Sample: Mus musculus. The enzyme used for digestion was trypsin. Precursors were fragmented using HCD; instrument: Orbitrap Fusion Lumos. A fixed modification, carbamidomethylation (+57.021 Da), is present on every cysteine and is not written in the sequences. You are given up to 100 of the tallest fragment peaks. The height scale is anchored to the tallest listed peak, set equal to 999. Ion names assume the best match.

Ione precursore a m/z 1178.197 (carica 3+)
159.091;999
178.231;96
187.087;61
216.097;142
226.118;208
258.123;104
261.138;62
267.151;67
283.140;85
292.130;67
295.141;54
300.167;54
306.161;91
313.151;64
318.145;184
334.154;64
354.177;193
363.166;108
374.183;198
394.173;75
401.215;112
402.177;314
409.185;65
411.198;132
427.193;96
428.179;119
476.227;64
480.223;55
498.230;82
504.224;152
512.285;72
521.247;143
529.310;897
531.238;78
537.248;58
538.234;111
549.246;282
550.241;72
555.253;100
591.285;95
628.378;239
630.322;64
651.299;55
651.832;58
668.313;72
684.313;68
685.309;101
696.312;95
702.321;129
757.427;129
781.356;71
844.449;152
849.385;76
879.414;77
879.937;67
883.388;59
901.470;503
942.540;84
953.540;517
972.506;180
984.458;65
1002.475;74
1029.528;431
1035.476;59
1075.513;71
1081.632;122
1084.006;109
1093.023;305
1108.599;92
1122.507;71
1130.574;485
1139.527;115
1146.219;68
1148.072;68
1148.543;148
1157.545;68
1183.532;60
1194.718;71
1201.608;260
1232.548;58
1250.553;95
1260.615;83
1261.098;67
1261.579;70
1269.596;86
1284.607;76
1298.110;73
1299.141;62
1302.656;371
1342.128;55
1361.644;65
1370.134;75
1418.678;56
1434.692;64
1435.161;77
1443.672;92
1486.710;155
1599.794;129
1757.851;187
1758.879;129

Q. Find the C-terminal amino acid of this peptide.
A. Lysine, i.e. K.

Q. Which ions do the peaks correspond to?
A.
mz,ion
529.310,y(4)
628.378,y(5)
757.427,y(6)
844.449,y(7)
901.470,y(8)
972.506,y(9)
1029.528,y(10)
1130.574,y(11)
1201.608,y(12)
1302.656,y(13)
651.832,y(13)²⁺
849.385,y(16)²⁺
216.097,b(3)
402.177,b(4)
549.246,b(5)
696.312,b(6)
1122.507,b(11)
1250.553,b(12)
512.285,y(4)-NH3
1486.710,y(15)-H3PO4
1599.794,y(16)-H3PO4
1757.851,y(18)-H3PO4
1093.023,y(22)-H3PO4²⁺
1269.596,y(25)-H3PO4²⁺
1298.110,y(26)-H3PO4²⁺
1370.134,y(28)-H3PO4²⁺
1443.672,y(29)-H3PO4²⁺
531.238,b(5)-H2O
1232.548,b(12)-H2O
374.183,a(4)
521.247,a(5)
668.313,a(6)
226.118,int(PQ)
258.123,int(AW)
267.151,int(FF-CO)
283.140,int(GPQ)
292.130,int(FGS)
295.141,int(FF)
306.161,int(WF-CO)
313.151,int(QPS)
334.154,int(WF)
354.177,int(PQQ)
411.198,int(GPQQ)
428.179,int(PSQD)
159.091,imm. W

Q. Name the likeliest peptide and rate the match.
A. SGAWFFGSGPQQPSQDGTLS[Phospho]DTATGAGSEVPREK
Confidence: 0.95

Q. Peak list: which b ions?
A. b3, b4, b5, b6, b11 and b12.

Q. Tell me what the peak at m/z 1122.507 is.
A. For m/z 1122.507, the assignment is b(11): the first 11 residues (SGAWFFGSGPQ), charge 1+.

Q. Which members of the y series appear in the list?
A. y4, y5, y6, y7, y8, y9, y10, y11, y12, y13 and y16.

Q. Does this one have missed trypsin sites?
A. 1 skipped, after R32.